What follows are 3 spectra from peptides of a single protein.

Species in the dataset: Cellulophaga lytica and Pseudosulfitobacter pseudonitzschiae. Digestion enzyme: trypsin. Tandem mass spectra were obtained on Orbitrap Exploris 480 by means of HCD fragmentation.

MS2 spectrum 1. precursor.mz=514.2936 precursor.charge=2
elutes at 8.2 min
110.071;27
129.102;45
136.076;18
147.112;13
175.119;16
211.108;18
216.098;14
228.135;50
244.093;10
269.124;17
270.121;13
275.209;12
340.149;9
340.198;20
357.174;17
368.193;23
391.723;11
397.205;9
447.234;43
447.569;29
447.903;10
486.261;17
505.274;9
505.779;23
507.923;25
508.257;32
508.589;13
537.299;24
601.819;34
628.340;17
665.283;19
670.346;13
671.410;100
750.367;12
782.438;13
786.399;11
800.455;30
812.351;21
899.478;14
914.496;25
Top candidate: LNEPVAEKK, probability 99%
Peak labels:
  147.112 y1
  275.209 y2
  671.410 y6
  800.455 y7
  914.496 y8
  228.135 b2
  357.174 b3
  129.102 y1-H2O
  782.438 y7-H2O
  391.723 y7-H2O²⁺
  211.108 b2-NH3
  340.149 b3-NH3
  505.779 precursor-NH3²⁺

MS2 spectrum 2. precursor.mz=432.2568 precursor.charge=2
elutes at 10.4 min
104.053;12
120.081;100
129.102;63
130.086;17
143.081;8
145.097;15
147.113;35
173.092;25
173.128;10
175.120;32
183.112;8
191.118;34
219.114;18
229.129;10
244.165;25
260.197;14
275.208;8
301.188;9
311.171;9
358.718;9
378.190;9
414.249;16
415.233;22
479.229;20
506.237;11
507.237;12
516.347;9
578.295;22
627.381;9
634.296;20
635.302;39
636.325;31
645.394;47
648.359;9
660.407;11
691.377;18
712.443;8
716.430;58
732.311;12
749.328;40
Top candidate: FAEQLKK, probability 90%
Peak labels:
  147.113 y1
  275.208 y2
  516.347 y4
  645.394 y5
  716.430 y6
  358.718 y6²⁺
  219.114 b2
  129.102 y1-H2O
  130.086 y1-NH3
  627.381 y5-H2O
  191.118 a2
  120.081 Imm-F

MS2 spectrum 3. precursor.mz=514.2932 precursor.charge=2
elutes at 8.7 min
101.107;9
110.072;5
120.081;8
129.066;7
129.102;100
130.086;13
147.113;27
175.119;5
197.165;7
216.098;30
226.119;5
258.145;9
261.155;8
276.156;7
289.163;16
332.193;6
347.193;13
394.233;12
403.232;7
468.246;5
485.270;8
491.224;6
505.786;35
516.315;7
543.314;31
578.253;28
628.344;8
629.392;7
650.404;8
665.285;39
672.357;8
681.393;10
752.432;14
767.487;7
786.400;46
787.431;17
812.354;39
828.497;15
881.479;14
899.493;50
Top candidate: KLNEPVAEK, probability 99%
Peak labels:
  147.113 y1
  276.156 y2
  347.193 y3
  543.314 y5
  672.357 y6
  786.400 y7
  899.493 y8
  485.270 b4
  681.393 b6
  752.432 b7
  881.479 b8
  129.102 y1-H2O
  130.086 y1-NH3
  258.145 y2-H2O
  468.246 b4-NH3
  332.193 b6-H2O²⁺
  101.107 a1
Another precursor seems to contribute: TNFSSSDNR [z=2] - y1 175.119, b2 216.098, y2 289.163, y4 491.224, y5 578.253, y6 665.285, y7 812.354

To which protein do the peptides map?
Sec translocon accessory complex subunit YajC (Celly_0127, F0RG02, Cellulophaga lytica).

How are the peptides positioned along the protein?
FAEQLKK (38-44), KLNEPVAEK (91-99), LNEPVAEKK (92-100).

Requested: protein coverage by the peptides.
17 of 100 residues (17%).